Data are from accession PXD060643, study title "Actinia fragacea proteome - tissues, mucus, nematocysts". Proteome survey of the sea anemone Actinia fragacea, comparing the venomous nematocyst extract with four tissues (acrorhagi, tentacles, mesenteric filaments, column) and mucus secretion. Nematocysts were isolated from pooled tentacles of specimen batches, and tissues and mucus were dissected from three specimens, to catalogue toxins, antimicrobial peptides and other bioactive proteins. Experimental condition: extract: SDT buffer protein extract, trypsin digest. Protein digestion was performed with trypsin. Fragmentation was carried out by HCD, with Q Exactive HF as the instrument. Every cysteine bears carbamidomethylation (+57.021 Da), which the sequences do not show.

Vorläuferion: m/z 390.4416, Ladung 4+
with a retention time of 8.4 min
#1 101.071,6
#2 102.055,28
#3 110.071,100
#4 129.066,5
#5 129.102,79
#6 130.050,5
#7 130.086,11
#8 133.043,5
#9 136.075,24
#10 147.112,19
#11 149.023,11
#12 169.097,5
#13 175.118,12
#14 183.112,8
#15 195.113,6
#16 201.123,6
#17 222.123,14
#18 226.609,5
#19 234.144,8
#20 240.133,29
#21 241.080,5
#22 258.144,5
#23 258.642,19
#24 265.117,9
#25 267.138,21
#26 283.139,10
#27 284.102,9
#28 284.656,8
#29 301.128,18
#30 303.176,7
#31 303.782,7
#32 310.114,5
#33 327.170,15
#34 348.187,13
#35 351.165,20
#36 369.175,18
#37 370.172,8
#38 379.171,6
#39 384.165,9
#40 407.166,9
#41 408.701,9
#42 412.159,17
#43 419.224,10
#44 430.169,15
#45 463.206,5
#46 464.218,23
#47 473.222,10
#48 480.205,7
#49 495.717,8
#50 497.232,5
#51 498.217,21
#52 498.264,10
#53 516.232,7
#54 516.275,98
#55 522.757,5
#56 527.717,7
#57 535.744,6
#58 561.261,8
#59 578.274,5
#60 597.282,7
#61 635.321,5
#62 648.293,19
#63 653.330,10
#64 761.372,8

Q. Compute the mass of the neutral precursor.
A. Multiplying (m/z − 1.00728) by 4 gives a neutral mass of 1557.737 Da.

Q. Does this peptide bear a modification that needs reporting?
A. No, nothing to report.

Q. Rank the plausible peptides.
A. QKEEVEYHPANSK, near certain, 99%

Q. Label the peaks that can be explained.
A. 147.112 is y1; 234.144 is y2; 348.187 is y3; 419.224 is y4; 516.275 is y5; 258.642 is y5(2+); 653.330 is y6; 327.170 is y6(2+); 408.701 is y7(2+); 473.222 is y8(2+); 522.757 is y9(2+); 129.102 is y1-18; 130.086 is y1-17; 498.264 is y5-18; 635.321 is y6-18; 464.218 is y8-18(2+); 578.274 is y10-18(2+); 240.133 is b2-17; 369.175 is b3-17; 497.232 is b4-18; 498.217 is b4-17; 597.282 is b5-17; 101.071 is a1; 169.097 is PA internal; 258.144 is KE internal; 283.139 is PAN internal; 301.128 is YH internal; 370.172 is PANS internal; 412.159 is EYH-18 internal; 430.169 is EYH internal; 102.055 is imm. E; 110.071 is imm. H; 136.075 is imm. Y

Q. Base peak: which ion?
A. The annotation at m/z 110.071 is imm. H, which stands for the immonium ion of histidine.

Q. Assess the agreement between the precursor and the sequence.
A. Calc. m/z 390.4429, error -3.2 ppm.